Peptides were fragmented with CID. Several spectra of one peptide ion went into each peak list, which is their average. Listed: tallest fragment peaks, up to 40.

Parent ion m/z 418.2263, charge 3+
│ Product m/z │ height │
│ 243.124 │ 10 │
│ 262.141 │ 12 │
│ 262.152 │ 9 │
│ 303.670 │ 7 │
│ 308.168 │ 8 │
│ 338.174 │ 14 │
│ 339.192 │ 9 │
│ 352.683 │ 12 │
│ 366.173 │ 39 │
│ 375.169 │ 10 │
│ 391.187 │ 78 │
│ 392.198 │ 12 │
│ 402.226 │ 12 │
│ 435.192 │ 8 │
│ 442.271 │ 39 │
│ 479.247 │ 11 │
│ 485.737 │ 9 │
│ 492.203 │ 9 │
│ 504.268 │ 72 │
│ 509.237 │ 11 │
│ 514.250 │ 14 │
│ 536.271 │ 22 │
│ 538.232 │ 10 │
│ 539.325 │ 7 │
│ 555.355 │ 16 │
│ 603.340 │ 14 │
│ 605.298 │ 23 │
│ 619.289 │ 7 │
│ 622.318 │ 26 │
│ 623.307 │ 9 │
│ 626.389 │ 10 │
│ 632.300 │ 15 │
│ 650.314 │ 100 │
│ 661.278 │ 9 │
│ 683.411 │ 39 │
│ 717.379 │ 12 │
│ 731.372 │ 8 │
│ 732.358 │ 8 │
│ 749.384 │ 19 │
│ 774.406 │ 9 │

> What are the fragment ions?
b6+ 650.31
y3+ 391.19
y4+ 504.27
b3+ 366.17
a6+ 622.32
b5+ 536.27
b7+ 749.38
b6-H2O+ 632.30
a3+ 338.17
y5+ 603.34
y6+ 717.38
b4+ 479.25
y7+ 774.41
y2+ 262.15
b7-H2O+ 731.37
int HLG 308.17
b7-NH3+ 732.36

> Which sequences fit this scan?
IDHLGNVIESR, secure, 99%

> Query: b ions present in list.
b3, b4, b5, b6 and b7.

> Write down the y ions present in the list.
y2, y3, y4, y5, y6 and y7.

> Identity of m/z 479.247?
Assignment for m/z 479.247: b4+, i.e. the first 4 residues (IDHL), charge 1+.